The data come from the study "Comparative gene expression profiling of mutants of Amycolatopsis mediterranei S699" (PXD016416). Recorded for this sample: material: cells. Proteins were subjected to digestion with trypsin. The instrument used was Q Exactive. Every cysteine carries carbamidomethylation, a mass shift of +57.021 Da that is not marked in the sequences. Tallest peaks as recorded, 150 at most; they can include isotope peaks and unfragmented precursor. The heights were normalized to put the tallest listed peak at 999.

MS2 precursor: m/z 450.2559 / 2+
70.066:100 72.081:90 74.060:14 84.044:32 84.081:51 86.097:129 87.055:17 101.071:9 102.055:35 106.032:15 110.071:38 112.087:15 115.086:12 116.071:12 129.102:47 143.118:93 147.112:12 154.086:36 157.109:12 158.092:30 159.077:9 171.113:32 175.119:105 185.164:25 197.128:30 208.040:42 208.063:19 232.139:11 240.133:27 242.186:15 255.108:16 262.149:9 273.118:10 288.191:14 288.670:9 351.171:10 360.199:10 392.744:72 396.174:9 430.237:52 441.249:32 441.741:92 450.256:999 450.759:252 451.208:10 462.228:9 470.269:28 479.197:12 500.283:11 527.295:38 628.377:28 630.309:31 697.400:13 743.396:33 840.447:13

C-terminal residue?
Arginine [R].

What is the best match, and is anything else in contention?
* RLAEGPTR - confident, 99%

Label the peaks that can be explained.
  70.066 Imm-P
  74.060 Imm-T
  84.044 Imm-E-H2O
  86.097 Imm-L/I
  102.055 Imm-E
  112.087 Imm-R-NH3
  157.109 y1-H2O
  158.092 y1-NH3
  175.119 y1
  430.237 y4
  441.249 precursor-H2O²⁺
  441.741 precursor-NH3²⁺
  450.256 precursor²⁺
  450.759 precursor²⁺ M+1
  470.269 b4
  527.295 b5
  630.309 y6
  743.396 y7

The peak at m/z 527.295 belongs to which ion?
The annotation at m/z 527.295 is b5, which stands for the first 5 residues (RLAEG), charge 1+.

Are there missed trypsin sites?
1 missed: after R1.

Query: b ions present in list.
b4 and b5.